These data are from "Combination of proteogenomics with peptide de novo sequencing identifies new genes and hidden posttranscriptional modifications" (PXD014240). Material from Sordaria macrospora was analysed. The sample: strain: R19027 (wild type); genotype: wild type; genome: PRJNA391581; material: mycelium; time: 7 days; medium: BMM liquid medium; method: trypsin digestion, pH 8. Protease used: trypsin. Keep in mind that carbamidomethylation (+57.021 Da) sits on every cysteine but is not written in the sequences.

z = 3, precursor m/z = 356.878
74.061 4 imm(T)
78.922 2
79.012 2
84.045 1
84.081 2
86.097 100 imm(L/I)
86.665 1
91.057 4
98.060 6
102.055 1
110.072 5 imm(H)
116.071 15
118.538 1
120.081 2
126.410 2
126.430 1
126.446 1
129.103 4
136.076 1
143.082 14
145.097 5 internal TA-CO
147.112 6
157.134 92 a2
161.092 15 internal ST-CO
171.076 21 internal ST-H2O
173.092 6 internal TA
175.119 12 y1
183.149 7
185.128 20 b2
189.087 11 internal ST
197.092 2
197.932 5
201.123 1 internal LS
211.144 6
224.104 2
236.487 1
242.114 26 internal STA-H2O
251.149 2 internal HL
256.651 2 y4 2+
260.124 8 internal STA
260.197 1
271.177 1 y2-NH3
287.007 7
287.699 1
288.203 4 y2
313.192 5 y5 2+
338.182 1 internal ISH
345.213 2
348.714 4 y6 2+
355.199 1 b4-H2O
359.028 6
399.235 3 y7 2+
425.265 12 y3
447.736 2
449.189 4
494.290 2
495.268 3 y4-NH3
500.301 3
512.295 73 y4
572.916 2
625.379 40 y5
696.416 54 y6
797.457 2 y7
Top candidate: ALSTAISHLR
Probability: 99%
Close rivals: none found
Formula: C46H81N15O14; Theoretical neutral mass: 1067.6087 Da; Bonds covered: 8 of 9; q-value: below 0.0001